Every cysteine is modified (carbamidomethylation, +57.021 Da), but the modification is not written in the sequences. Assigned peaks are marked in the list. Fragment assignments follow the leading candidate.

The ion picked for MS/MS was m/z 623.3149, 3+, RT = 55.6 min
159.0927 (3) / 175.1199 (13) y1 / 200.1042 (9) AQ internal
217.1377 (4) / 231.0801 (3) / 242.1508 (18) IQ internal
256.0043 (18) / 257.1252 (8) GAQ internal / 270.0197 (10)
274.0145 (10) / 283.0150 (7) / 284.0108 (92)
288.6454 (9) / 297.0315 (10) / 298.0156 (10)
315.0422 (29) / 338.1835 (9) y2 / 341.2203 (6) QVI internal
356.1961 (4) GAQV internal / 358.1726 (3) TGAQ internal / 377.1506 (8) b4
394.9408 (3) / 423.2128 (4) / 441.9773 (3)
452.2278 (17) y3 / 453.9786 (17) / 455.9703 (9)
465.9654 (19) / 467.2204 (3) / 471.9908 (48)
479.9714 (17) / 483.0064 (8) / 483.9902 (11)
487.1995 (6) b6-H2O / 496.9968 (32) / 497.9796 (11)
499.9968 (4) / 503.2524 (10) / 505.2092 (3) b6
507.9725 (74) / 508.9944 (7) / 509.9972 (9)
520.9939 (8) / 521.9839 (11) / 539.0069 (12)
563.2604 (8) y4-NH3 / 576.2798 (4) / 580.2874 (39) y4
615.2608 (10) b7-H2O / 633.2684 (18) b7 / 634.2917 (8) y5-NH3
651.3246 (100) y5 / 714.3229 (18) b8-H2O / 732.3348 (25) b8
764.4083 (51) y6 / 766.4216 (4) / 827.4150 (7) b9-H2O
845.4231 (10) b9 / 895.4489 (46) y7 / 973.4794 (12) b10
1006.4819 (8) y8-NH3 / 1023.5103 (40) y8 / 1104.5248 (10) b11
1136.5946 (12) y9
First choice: SGMTGAQVIQMLAQNYR - 0.99
PTMs: none
Chemical formula: C78H130N24O25S2
Mass error: +7.9 ppm
Cleavages seen: 12 of 16
Protein's organism: Homo sapiens
Stretches of unproven order: S1-T4, G5-A6

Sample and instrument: Taxonomy: Homo sapiens. The fragments were produced by HCD.